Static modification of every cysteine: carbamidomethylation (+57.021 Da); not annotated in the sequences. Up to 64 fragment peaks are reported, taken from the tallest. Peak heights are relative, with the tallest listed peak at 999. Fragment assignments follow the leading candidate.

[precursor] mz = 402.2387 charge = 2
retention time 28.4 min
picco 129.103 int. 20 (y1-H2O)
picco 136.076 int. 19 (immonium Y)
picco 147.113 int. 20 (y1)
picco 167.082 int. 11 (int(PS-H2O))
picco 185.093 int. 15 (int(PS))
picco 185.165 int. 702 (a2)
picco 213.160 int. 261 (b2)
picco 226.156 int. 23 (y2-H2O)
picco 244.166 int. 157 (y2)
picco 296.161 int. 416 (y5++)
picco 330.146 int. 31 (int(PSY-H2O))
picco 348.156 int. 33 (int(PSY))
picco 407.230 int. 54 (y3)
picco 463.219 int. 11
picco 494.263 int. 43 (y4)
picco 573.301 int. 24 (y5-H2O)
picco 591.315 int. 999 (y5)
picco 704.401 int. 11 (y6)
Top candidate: VIPSYPK [very strong]
Modifications: none | Molecular formula: C39H62N8O10 | Error: +4.9 ppm | Intensity explained: 100% | Taxon: Homo sapiens | Precursor neutral mass: 802.463 Da

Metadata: organism=Homo sapiens. Digestion was done with trypsin. Note that fragmentation was by HCD.